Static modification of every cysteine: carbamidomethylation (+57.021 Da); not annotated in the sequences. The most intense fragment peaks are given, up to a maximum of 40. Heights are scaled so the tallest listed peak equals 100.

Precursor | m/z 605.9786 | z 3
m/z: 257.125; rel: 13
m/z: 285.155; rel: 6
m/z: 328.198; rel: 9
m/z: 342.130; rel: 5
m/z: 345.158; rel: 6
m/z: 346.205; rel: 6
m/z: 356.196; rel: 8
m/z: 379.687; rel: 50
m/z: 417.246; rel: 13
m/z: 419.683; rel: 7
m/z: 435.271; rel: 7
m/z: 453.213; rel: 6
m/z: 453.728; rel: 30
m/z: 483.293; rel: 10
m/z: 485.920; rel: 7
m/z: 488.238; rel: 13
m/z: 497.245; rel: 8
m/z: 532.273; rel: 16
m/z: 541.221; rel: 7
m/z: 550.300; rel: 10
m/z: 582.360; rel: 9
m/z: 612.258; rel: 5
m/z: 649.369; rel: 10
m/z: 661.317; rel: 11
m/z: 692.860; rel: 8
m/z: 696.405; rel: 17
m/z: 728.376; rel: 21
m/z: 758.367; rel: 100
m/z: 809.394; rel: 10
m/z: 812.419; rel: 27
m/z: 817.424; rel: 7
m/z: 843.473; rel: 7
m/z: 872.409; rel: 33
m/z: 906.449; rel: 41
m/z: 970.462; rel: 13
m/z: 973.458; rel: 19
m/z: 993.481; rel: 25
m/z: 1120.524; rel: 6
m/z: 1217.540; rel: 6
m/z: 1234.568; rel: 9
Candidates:
#1 LLAGGAVNFTNPEDAQAK | secure
Modifications: none
Precursor mass error: -1.3 ppm
Matched intensity: 58%
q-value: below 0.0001
Species: Myxococcus xanthus
Precursor neutral mass: 1814.914 Da
Order taken from the database: L1-A6, Q16-K18
Interpreted peaks:
  346.21 y(3)
  417.25 y(4)
  532.27 y(5)
  661.32 y(6)
  758.37 y(7)
  379.69 y(7)²⁺
  872.41 y(8)
  973.46 y(9)
  1120.52 y(10)
  1234.57 y(11)
  483.29 b(6)
  582.36 b(7)
  696.41 b(8)
  843.47 b(9)
  328.20 y(3)-H2O
  1217.54 y(11)-NH3
  257.13 int(AGGA)
  285.16 int(AVN)
  342.13 int(PED)
  541.22 int(PEDAQ)
  612.26 int(PEDAQA)
Probable second peptide in the scan: GCSPCVDFLR, 2+, precursor 605.77. Ions: y(3) 435.27, y(4) 550.30, y(5) 649.37, y(6) 809.39, y(7) 906.45, y(8) 993.48

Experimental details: Species of origin: Myxococcus xanthus. Experimental condition: material: cells; treatment: biotin 100 µM and cephalexin 35 µg/ml; time: 4 h; medium: 1% CTT liquid medium; extract: streptavidin enrichment of biotinylated proteins, on-bead tryptic digest. Protease used: trypsin. Instrument: Orbitrap Exploris 480; fragmentation: HCD.